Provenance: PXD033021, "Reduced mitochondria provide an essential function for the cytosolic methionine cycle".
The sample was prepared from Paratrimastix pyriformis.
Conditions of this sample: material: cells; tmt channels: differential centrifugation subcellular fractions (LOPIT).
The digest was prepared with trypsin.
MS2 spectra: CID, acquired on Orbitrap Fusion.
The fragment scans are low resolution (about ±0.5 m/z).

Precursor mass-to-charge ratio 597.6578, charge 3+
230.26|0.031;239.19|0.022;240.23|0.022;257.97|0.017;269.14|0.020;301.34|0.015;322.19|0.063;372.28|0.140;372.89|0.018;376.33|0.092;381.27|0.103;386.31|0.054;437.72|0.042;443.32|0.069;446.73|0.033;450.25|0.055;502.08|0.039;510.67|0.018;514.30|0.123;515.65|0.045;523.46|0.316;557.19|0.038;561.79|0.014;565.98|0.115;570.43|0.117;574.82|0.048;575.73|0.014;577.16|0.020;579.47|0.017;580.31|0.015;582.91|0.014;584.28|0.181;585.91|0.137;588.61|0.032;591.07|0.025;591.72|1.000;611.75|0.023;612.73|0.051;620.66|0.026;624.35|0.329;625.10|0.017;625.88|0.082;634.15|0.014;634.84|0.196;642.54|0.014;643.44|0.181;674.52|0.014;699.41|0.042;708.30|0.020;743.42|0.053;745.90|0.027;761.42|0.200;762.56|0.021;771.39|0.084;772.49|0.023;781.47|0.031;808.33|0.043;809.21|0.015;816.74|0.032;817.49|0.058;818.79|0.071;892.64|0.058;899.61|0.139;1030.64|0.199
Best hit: (+229.16)-AAAAEQQMHTFK(+229.16)
ID confidence: secure
Not ruled out: n/a
Modified residues: a TMT 6/10/11-plex tag on the N-terminus and a TMT 6/10/11-plex tag on K12; Formula: C73[13C]8H129N19[15N]2O22S; Mass error: -2.0 ppm; Bond coverage: 11 of 11; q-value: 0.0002; Organism: Paratrimastix pyriformis; Observed mass: 1789.952 Da; Order not fixed by the main ion series: none
Fragment ions:
591.72  prec-H2O+++
624.35  y3
523.46  y2
761.42  y4
1030.64  b8
634.84  b10++
643.44  b5
584.28  b9++
372.28  b2
899.61  b7
514.30  b4
565.98  y7-H2O++
381.27  y4++
376.33  y1
771.39  b6
625.88  b10-H2O++
443.32  b3
892.64  y5
386.31  b6++
574.82  y7++
745.90  y11++
772.49  b6 iso1
762.56  y4 iso1
708.30  b11++